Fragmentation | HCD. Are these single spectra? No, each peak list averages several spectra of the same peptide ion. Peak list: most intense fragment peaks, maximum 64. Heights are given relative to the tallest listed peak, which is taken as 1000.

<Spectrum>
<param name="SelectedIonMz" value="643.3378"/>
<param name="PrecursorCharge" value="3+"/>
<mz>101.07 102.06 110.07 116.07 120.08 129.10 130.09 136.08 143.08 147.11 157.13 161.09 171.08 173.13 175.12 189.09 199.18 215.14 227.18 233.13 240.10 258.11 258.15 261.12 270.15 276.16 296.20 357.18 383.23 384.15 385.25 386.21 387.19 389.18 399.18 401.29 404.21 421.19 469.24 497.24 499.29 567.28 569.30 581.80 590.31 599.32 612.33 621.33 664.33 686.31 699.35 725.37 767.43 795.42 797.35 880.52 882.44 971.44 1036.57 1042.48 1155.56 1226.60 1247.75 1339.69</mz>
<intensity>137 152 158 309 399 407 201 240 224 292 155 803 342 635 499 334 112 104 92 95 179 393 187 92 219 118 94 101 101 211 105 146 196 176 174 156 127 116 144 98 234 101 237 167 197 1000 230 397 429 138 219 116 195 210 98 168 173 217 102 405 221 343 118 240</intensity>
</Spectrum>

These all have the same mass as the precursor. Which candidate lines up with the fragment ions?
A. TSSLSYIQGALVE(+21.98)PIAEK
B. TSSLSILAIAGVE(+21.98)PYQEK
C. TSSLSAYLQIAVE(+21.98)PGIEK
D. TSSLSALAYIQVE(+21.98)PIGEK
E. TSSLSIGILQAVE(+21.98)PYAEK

Answer: B
Matched b and y ions per candidate: 4 for A, 11 for B, 3 for C, 4 for D and 4 for E.

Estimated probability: 0.99
Interpreted peaks:
101.07: Imm-Q
102.06: Imm-E
129.10: y1-H2O
130.09: y1-NH3
136.08: Imm-Y
147.11: y1
161.09: a2
171.08: b2-H2O
189.09: b2
258.11: b3-H2O
258.15: y2-H2O
276.16: y2
385.25: internal SILA
386.21: y3-H2O
387.19: y3-NH3
389.18: internal PYQ
399.18: y6-H2O²⁺
404.21: y3
567.28: y4
664.33: y5
797.35: y6-H2O
971.44: y8
1042.48: y9
1155.56: y10
1226.60: y11
1339.69: y12